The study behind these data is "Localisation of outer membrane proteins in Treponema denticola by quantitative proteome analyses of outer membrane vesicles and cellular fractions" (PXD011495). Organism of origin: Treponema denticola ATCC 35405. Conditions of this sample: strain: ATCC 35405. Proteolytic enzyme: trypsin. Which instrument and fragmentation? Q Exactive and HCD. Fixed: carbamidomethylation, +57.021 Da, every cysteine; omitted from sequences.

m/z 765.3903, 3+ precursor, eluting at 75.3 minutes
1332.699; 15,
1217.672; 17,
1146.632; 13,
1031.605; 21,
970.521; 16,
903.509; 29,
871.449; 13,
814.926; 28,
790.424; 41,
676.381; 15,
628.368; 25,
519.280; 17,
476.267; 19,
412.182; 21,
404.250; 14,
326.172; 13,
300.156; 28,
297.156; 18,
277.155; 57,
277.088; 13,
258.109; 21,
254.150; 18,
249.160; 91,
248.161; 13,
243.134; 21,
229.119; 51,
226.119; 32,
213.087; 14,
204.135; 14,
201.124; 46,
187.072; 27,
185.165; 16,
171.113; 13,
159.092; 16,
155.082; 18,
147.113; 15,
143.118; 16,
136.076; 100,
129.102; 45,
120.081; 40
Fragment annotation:
476.267: y4
676.381: y6 +SI
790.424: y7 +N
903.509: y8 +I
1031.605: y9 +K
1146.632: y10 +D
1217.672: y11 +A
1332.699: y12 +D
814.926: y16 2+
277.155: b2 +IY
519.280: b4 +IE
249.160: a2
155.082: PG internal
187.072: AD internal
201.124: SI internal
226.119: PGA internal
243.134: IE internal
258.109: AAD internal
277.088: EM(+15.99) internal
297.156: PGAA internal
412.182: PGAAD internal
136.076: Imm-Y
Top hit: IYIEM(+15.99)PGAADADKINSIIMGR
Reliability: firm
Modifications: oxidation on M5
Calculated monoisotopic mass: 2293.1446 Da
Intensity explained: 64%
Bond coverage: 11 of 20
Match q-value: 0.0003
Species: Treponema denticola
Precursor neutral mass: 2293.149 Da
Residues whose order the peaks leave open: I1-Y2, I3-E4, P6-A9, S16-I17, I18-R21